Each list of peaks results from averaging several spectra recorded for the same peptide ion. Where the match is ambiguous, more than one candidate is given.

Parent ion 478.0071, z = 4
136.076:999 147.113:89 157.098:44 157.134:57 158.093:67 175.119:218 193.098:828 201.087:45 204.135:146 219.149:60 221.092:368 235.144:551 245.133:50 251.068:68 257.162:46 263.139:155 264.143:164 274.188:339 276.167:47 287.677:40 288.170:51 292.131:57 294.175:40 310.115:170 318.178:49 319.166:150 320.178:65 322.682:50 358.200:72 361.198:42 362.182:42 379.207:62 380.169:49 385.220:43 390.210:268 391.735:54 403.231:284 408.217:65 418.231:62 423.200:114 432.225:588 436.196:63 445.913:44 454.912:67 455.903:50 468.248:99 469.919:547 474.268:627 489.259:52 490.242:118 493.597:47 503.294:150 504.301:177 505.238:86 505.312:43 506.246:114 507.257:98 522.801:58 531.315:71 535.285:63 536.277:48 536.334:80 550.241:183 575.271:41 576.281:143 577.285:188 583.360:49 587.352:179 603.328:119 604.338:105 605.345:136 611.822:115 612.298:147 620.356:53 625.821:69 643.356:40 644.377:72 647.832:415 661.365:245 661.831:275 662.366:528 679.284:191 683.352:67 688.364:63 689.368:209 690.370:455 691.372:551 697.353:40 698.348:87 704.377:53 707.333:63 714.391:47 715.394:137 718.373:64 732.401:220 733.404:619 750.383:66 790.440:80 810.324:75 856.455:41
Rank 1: GVVFALAYN[+0.9840]GN[+0.9840]LTALDLR
Match confidence: good
Other contenders: nothing close
Molecular formula: C87H137N21O27
Calculated mass: 1907.9993 Da
Explained intensity: 18%
Protein match: Outer membrane protein assembly factor BamB (bamB, P77774)
Position in protein: 256-273
Species: Escherichia coli
Order not fixed by the main ion series: G1-V2, V3-F4, A7-T13, A14-L17
Explained peaks: 175.119 [y1]; 294.175 [y5^2+]; 661.831 [y12^2+]; 718.373 [y13^2+]; 157.098 [b2]; 403.231 [b4]; 474.268 [b5]; 587.352 [b6]; 158.093 [y1-NH3]; 385.220 [b4-H2O]; 136.076 [immonium Y]

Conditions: Organism(s): Escherichia coli. The fragments were produced by HCD.